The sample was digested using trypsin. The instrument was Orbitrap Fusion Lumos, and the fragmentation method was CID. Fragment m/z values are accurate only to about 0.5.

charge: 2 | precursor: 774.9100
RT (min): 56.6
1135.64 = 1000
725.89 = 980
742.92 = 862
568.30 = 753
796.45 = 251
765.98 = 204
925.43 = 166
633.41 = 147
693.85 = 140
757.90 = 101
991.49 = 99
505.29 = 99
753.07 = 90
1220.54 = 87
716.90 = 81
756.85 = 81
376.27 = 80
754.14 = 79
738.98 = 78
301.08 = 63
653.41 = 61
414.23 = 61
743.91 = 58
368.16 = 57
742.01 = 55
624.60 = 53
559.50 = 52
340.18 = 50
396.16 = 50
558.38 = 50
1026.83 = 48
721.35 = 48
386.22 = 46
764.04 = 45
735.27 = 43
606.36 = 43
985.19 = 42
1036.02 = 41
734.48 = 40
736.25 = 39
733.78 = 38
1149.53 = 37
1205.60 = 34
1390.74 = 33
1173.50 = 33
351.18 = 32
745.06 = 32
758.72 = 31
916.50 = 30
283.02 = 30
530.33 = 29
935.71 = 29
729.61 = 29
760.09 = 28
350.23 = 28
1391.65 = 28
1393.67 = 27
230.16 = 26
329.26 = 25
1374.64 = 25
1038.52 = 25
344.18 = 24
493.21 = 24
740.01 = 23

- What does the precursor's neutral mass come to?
  Computed: 1547.805 Da. Method: (m/z − 1.00728) × 2.

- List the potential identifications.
  ENGLPLEYQEK[TMT6plex] (99%)

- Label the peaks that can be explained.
  - 283.02: b3-H2O
- 301.08: b3
- 376.27: y1
- 386.22: a4
- 396.16: b4-H2O
- 414.23: b4
- 493.21: b5-H2O
- 505.29: y2
- 568.30: y7²⁺
- 606.36: b6-H2O
- 633.41: y3
- 653.41: y9²⁺
- 735.27: b7-H2O
- 765.98: precursor-H2O²⁺
- 796.45: y4
- 916.50: b8
- 925.43: y5
- 1038.52: y6
- 1135.64: y7
- 1173.50: b10

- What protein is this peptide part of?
  Gamma-glutamylcyclotransferase (GGCT, O75223), residues 149 to 159.

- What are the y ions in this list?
  y1, y2, y3, y4, y5, y6, y7 and y9.